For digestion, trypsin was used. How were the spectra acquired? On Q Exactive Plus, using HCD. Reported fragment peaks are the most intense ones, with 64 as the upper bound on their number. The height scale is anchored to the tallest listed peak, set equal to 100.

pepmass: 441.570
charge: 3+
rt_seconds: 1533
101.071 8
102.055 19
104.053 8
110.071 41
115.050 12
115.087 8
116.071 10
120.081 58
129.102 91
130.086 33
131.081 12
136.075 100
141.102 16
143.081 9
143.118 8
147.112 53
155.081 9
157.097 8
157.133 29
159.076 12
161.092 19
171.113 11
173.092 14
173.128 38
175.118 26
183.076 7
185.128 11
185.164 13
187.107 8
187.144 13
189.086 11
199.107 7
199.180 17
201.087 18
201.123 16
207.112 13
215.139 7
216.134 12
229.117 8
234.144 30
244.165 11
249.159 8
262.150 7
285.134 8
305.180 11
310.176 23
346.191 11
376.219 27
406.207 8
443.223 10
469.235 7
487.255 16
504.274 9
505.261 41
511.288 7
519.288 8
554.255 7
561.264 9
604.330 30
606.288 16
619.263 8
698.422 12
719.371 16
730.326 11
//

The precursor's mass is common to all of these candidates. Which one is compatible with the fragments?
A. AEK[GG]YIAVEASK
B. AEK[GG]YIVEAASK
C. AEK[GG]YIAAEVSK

Option B, AEK[GG]YIVEAASK. The b and y ions that match come to 8 for A, 10 for B and 7 for C.

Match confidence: almost certain
Identified fragments: y1 = 147.112 | y2 = 234.144 | y3 = 305.180 | y4 = 376.219 | y5 = 505.261 | y6 = 604.330 | b2 = 201.087 | b3 = 443.223 | b4 = 606.288 | b5 = 719.371 | y1-H2O = 129.102 | y1-NH3 = 130.086 | y2-H2O = 216.134 | y5-H2O = 487.255 | b2-H2O = 183.076 | a2 = 173.092 | imm. E = 102.055 | imm. Y = 136.075